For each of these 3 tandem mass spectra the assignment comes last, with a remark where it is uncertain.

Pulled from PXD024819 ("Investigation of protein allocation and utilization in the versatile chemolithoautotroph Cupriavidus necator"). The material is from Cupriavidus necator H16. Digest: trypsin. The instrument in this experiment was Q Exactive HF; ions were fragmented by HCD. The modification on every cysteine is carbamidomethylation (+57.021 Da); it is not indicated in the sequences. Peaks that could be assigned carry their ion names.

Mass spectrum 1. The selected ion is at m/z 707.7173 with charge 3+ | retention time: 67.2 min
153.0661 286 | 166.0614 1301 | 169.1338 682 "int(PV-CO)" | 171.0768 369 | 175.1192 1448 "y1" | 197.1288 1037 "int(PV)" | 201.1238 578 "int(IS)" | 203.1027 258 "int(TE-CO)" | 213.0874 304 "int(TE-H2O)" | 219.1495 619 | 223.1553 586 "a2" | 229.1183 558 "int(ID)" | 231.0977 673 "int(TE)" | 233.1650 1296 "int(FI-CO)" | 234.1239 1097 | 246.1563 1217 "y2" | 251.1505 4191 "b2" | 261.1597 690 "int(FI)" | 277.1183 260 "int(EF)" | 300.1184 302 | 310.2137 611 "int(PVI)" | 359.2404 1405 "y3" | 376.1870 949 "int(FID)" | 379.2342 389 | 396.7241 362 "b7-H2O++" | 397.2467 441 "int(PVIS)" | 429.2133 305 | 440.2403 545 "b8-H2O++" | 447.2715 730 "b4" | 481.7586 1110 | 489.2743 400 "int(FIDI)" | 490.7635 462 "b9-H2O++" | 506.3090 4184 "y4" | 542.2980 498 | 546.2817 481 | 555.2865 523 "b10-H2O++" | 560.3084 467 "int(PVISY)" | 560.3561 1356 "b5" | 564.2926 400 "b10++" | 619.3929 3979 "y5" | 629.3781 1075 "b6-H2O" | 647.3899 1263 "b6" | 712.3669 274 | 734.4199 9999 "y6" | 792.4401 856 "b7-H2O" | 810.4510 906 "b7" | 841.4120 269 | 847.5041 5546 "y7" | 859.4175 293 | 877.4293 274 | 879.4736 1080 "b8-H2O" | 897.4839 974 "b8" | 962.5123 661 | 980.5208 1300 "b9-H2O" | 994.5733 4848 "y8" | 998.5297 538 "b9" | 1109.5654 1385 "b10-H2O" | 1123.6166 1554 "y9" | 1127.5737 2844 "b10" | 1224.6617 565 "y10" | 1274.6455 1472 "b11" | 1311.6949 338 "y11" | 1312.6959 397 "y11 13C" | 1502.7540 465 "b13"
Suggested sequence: IHPVISYSTEFIDIFLAR
ID confidence: 0.99
Not ruled out: nothing close
Protein match: GDP-mannose pyrophosphatase (H16_A1065, Q0KCR5); Measured neutral mass: 2120.130 Da

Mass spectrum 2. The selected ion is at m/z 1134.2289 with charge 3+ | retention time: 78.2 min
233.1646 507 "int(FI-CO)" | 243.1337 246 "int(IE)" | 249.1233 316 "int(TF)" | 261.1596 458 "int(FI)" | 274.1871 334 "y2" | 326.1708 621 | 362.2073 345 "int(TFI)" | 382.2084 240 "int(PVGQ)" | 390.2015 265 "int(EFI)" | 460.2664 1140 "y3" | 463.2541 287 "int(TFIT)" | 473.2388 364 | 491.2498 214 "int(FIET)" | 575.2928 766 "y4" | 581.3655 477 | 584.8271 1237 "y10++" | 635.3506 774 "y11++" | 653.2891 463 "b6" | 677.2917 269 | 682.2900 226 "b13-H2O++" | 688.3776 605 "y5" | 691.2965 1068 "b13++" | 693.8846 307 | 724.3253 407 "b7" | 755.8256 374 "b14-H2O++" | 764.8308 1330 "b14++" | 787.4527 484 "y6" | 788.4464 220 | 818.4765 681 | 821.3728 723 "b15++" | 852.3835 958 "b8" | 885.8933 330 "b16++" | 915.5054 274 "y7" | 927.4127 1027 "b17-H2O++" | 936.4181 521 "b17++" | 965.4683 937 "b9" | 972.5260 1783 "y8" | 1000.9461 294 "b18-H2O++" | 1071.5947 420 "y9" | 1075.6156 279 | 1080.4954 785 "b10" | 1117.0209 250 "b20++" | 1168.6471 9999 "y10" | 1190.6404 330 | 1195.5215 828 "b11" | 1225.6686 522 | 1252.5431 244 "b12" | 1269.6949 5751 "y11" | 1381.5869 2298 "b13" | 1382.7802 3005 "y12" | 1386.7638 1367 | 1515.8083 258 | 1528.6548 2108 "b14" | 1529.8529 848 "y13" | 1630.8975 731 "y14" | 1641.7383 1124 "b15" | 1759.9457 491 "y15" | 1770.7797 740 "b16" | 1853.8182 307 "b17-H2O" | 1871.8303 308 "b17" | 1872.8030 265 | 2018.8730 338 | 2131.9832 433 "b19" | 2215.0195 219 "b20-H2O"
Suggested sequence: DLTHGEAQLDDGEFIETFITPVGQVIDWVR
ID confidence: 0.50
Not ruled out: DLTHGEAQLDDGEFLETFITPVGQVIDWVR, 0.50
Leucine and isoleucine cannot be told apart here.
Measured neutral mass: 3399.665 Da

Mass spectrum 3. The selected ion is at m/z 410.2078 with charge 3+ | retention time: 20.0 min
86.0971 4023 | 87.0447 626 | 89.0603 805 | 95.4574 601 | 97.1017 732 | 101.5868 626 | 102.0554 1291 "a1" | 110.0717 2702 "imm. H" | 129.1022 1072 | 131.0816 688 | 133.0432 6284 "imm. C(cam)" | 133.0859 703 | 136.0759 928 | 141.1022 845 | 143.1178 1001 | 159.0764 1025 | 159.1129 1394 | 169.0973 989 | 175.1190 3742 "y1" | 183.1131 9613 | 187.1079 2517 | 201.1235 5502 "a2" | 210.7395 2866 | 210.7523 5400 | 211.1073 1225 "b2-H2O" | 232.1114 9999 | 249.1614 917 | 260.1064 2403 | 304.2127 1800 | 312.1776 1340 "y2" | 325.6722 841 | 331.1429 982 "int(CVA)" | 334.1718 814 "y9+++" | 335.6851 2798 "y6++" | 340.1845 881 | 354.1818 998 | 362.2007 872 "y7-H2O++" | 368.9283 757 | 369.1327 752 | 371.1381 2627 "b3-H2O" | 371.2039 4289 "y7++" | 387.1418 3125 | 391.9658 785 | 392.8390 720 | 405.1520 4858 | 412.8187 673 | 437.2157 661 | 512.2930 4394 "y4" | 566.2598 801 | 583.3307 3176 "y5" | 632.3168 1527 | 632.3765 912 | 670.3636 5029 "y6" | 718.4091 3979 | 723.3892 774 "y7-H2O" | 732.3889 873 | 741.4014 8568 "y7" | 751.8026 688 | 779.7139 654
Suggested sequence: EVCVASATVHR
ID confidence: 0.99
Not ruled out: nothing close
Protein match: GDP-mannose pyrophosphatase (H16_A1065, Q0KCR5); Measured neutral mass: 1227.602 Da